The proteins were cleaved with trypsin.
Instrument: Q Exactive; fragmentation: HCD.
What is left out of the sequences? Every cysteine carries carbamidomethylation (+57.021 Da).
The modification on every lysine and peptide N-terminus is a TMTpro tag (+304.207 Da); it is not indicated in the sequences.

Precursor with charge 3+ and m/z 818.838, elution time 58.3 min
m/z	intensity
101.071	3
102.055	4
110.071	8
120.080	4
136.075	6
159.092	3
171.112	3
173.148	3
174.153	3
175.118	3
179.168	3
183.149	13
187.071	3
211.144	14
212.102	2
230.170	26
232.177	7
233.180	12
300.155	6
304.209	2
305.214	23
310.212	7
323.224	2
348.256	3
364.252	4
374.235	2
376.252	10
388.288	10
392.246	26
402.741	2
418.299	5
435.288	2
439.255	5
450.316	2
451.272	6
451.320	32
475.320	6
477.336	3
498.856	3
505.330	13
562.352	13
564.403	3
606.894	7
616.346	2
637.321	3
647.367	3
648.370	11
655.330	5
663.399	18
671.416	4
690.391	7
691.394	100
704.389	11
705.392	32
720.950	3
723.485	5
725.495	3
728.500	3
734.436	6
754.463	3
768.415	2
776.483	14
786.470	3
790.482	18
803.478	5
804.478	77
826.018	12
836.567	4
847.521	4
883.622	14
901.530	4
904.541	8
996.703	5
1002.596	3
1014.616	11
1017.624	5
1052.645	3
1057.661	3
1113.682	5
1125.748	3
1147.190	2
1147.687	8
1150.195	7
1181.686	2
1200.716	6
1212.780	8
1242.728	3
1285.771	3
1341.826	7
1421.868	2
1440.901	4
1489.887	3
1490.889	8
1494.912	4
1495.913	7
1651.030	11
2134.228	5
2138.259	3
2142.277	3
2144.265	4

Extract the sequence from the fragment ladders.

The 3+ precursor at m/z 818.838 corresponds to a neutral mass of 2453.492 Da.

y series, reading in from the C-terminus, initial value water plus a proton (19.018):
y1 451.320: +432.302 = K(+304.21)
y2 883.622: +432.302 = K(+304.21)
y3 996.703: +113.081 = L/I
y4 1125.748: +129.045 = E
y5 1212.780: +87.032 = S
y6 1341.826: +129.046 = E
y7 1440.901: +99.075 = V
y9 1651.030: +210.129 = a mass that would fit L/I + P
From the last y ion to the whole peptide (MH+): 803.47 = residues not identified by this step

Here is the b series, read from the N-terminus and starting from a proton (1.007):
b1 392.246: +391.239 = S with the terminal +304.21
b2 505.330: +113.084 = L/I
b3 562.352: +57.022 = G
b4 691.394: +129.042 = E
b5 804.478: +113.084 = L/I
b6 901.530: +97.052 = P
b7 1014.616: +113.086 = L/I
b8 1113.682: +99.066 = V
b9 1242.728: +129.046 = E

This spectrum was matched to SLGEIPIVESEIKK, which has a computed mass of 2453.493 Da. Note that the steps do not separate L from I.

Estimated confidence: 0.99
Peak assignments: E immonium = 102.055; int. LG = 171.112; int. IP-CO = 183.149; int. GE = 187.071; int. IP = 211.144; int. LGE = 300.155; whole tag = 305.214; int. PIV = 310.212; a1 = 364.252; b1 = 392.246; int. PIVE = 439.255; y1 = 451.320; a2 = 477.336; y3²⁺ = 498.856; b2 = 505.330; b3 = 562.352; y5²⁺ = 606.894; int. PIVESE = 655.330; a4 = 663.399; y6²⁺ = 671.416; b4 = 691.394; y7²⁺ = 720.950; a5 = 776.483; b5-H2O = 786.470; b5 = 804.478; y9²⁺ = 826.018; y2 = 883.622; b6 = 901.530; y3 = 996.703; b13²⁺ = 1002.596; b7 = 1014.616; b8 = 1113.682; y4 = 1125.748; y5 = 1212.780; b9 = 1242.728; y6 = 1341.826; y7 = 1440.901; y9 = 1651.030